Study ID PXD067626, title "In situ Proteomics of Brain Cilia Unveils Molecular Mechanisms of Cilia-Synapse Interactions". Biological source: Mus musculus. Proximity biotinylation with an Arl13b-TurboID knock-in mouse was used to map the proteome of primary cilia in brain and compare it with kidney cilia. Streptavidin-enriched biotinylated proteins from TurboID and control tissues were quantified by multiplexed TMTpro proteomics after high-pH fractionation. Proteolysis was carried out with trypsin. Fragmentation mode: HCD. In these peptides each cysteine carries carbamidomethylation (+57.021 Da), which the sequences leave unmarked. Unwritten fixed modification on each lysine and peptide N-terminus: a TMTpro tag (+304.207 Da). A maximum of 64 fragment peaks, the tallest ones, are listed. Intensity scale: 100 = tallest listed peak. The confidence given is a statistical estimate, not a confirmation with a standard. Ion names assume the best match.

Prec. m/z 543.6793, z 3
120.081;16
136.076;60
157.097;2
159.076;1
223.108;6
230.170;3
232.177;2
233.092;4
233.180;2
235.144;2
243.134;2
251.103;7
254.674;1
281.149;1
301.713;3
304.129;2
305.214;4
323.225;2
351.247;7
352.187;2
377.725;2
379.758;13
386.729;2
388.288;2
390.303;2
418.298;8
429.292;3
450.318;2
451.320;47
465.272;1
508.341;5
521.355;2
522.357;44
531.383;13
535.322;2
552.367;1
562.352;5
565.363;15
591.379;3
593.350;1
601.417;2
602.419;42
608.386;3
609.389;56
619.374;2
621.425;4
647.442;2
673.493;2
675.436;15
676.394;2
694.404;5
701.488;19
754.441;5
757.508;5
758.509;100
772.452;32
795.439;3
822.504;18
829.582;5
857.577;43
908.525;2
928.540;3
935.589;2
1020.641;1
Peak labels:
136.076 → immonium Y
157.097 → int VG
159.076 → int SA
223.108 → int YS-CO
233.092 → int YS-H2O
251.103 → int YS
305.214 → whole tag
377.725 → y4-H2O^2+
386.729 → y4^2+
390.303 → a1
418.298 → b1
451.320 → y1
522.357 → y2
531.383 → b2
591.379 → y3-H2O
602.419 → b3
609.389 → y3
673.493 → a4
701.488 → b4
754.441 → y4-H2O
758.509 → b5
772.452 → y4
829.582 → a6
857.577 → b6
928.540 → y6
1020.641 → b7
Proposed peptide: LLAVGVYSAK
Probability: 0.99
Molecular formula: C64[13C]14H131N13[15N]4O19 | Monoisotopic mass: 1628.0158 Da | Error: +0.2 ppm | Intensity explained: 76% | Bonds covered: 9 of 9 | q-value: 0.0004 | Neutral mass: 1628.016 Da | Termini: one end was not made by the enzyme | Residues the ladder does not order: none